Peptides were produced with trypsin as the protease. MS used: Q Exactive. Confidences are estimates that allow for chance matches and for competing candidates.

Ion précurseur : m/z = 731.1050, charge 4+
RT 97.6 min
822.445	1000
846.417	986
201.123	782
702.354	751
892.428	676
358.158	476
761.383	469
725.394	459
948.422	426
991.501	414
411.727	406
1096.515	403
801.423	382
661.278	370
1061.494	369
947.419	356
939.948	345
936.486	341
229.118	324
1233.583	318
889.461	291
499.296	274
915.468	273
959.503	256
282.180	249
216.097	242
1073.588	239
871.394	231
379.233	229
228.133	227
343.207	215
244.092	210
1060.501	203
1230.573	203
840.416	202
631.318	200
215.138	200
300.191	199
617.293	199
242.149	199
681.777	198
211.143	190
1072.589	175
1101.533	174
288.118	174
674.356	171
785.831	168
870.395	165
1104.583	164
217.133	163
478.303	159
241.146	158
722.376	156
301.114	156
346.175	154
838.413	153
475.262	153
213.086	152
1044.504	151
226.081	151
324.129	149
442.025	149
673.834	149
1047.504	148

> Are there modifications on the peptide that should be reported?
Yes. Modification list: carbamidomethylation on C18.

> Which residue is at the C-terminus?
Arginine, written R.

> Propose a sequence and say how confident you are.
EGHPPIAVNEGEPFTLHC[Carbamidomethyl]NPPEGVAPR, secure, 99%

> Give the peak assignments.
228.133: internal GVA, 282.180: internal PIA, 301.114: internal NEG, 324.129: b3, 343.207: y3, 346.175: internal PFT, 379.233: internal PPIA, 411.727: y8^2+, 478.303: internal PPIAV, 499.296: y5, 617.293: y11^2+, 631.318: b6, 673.834: y12^2+, 674.356: a7, 702.354: b7, 725.394: y7, 801.423: b8, 822.445: y8, 846.417: y15^2+, 915.468: b9, 936.486: y9, 1044.504: b10, 1096.515: y10, 1101.533: b11, 1230.573: b12, 1233.583: y11

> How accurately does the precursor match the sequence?
Calc. m/z 731.1054, error -0.6 ppm.

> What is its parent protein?
Neural cell adhesion molecule L1-like protein (LOC115585484, A0A671VY04), residues 134 to 160.

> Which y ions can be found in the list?
y3, y5, y7, y8, y9, y10, y11, y12 and y15.

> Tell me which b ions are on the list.
b3, b6, b7, b8, b9, b10, b11 and b12.